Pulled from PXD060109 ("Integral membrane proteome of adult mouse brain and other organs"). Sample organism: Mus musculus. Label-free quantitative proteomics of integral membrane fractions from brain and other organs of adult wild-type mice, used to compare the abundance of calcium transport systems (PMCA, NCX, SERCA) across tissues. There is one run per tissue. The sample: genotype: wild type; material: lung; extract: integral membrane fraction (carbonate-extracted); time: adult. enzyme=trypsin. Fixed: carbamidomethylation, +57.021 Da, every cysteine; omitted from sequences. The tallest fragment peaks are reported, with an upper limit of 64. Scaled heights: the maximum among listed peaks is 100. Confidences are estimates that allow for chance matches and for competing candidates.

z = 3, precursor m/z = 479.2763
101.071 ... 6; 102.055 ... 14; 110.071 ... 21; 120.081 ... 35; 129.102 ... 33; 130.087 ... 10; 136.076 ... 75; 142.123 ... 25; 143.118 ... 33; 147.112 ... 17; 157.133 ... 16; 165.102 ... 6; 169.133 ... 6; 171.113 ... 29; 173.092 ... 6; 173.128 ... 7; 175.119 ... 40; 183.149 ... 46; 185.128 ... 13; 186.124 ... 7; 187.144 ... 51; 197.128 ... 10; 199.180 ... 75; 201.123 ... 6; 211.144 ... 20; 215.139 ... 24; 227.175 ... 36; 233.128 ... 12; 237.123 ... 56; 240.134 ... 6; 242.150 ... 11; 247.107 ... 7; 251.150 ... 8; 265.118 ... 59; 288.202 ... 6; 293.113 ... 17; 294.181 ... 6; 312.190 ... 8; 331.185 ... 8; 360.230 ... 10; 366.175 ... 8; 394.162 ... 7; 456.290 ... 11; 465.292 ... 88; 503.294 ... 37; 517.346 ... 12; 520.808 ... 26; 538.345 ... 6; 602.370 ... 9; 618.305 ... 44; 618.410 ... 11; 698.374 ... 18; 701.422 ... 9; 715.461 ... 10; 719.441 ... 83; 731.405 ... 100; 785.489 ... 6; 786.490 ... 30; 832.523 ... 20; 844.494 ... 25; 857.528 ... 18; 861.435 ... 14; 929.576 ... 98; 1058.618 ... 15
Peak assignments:
929.576: y8
465.292: y8(2+)
719.441: y6
136.076: immonium Y
187.144: a2
175.119: y1
520.808: y9-H2O(2+)
215.139: b2
832.523: y7
1058.618: y9
102.055: immonium E
517.346: y4
456.290: y8-H2O(2+)
197.128: b2-H2O
312.190: int PIT
394.162: int TYE
294.181: int PIT-H2O
First choice: ITYEPITTTLKR
Certainty: 0.99
Mods: none
Elemental formula: C65H110N16O20
Theoretical neutral mass: 1434.8082 Da
Intensity explained: 37%
Backbone bonds with an ion: 7 of 11
Source protein: Sodium channel protein type 7 subunit alpha (Scn7a, B1AYL1)
Taxon: Mus musculus
Measured neutral mass: 1434.807 Da
Residues the ladder does not order: I1-T2, T9-K11